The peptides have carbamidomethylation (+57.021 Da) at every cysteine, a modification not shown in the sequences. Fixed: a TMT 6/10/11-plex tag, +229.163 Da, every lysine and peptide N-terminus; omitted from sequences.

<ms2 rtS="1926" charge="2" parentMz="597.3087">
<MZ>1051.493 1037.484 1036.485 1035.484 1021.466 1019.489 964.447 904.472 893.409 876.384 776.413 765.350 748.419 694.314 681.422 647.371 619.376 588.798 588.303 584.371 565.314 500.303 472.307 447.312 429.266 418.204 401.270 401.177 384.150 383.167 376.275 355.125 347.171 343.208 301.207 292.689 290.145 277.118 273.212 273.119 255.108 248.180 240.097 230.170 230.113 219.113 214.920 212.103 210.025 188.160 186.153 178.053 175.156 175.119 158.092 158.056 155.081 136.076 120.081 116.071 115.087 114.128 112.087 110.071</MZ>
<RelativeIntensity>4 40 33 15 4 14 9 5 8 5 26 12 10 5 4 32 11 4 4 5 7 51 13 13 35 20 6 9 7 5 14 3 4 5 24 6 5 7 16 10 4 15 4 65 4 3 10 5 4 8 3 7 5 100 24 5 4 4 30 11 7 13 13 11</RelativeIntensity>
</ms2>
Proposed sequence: AQAFEQDR
Probability correct: 0.99
Formula: C48[13C]4H81N14[15N]O17; Calculated mass: 1192.6039 Da; Cleavages seen: 7 of 7; Stretches of unproven order: none
Labelled peaks: 112.09 -> imm R-NH3; 120.08 -> imm F; 158.09 -> y1-NH3; 175.12 -> y1; 219.11 -> int AF; 230.17 -> cleaved tag; 273.12 -> y2-NH3; 273.21 -> a1; 277.12 -> int FE; 290.15 -> y2; 301.21 -> b1; 347.17 -> int QAF; 401.18 -> y3-NH3; 401.27 -> a2; 418.20 -> y3; 429.27 -> b2; 472.31 -> a3; 500.30 -> b3; 588.30 -> precursor-H2O^2+; 588.80 -> precursor-NH3^2+; 619.38 -> a4; 647.37 -> b4; 694.31 -> y5; 748.42 -> a5; 765.35 -> y6; 776.41 -> b5; 876.38 -> y7-NH3; 893.41 -> y7; 904.47 -> b6; 1019.49 -> b7

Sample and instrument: Proteolysis was carried out with trypsin.